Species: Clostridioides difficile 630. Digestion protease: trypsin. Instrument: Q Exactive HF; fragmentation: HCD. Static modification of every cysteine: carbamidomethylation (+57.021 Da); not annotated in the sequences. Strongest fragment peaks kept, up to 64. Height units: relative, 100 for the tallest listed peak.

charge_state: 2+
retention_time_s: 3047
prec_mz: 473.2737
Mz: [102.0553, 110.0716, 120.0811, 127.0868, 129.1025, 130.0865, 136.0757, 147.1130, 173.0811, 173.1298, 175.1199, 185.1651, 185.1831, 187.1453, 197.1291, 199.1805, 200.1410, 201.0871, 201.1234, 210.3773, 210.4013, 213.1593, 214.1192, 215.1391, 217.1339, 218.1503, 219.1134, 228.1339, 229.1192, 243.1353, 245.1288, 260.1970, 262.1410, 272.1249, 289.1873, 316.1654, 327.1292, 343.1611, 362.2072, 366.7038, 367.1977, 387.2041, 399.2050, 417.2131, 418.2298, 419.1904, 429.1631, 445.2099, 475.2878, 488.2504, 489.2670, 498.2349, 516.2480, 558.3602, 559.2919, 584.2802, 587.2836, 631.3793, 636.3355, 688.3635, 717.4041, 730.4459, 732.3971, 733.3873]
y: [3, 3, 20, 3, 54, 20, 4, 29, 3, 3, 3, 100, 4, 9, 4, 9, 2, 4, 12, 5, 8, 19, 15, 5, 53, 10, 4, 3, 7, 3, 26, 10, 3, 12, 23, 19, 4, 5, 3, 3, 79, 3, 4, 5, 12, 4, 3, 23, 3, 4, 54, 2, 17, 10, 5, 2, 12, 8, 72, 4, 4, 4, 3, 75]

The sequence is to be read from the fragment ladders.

Precursor m/z 473.2737 at 2+ works out to 944.533 Da neutral mass.

The y series goes from the C-terminus, and its starting value is water plus a proton (19.018):
y1 147.1130: +128.0952 = K
y2 218.1503: +71.0373 = A
y3 289.1873: +71.0370 = A
y4 418.2298: +129.0425 = tentatively E
y5 489.2670: +71.0372 = A
y6 636.3355: +147.0685 = F
y7 733.3873: +97.0518 = P
Subtract the last y ion from the whole peptide (MH+): 212.15 = possibly L/I + V (order not shown)

Result: [212.15 Da]PFA[129.0425 Da]AAK, incomplete where a mass is shown.

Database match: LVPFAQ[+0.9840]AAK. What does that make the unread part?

Gap 212.15 -> LV (212.152)
Gap 129.0425 -> Q[+0.9840] (129.043)
Whole peptide: calculated 944.533 Da, measured 944.533.

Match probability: 99%
Fragment assignments:
147.1130 y1 +K
218.1503 y2 +A
289.1873 y3 +A
418.2298 y4 +Q[+0.9840]
489.2670 y5 +A
636.3355 y6 +F
733.3873 y7 +P
367.1977 y7++
213.1593 b2 +LV
129.1025 y1-H2O
130.0865 y1-NH3
200.1410 y2-H2O
201.1234 y2-NH3
185.1651 a2
197.1291 internal VP
201.0871 internal AQ[+0.9840]
217.1339 internal PF-CO
219.1134 internal FA
245.1288 internal PF
272.1249 internal AQ[+0.9840]A
316.1654 internal PFA
343.1611 internal AQ[+0.9840]AA
419.1904 internal FAQ[+0.9840]A
445.2099 internal PFAQ[+0.9840]
516.2480 internal PFAQ[+0.9840]A
587.2836 internal PFAQ[+0.9840]AA
120.0811 imm(F)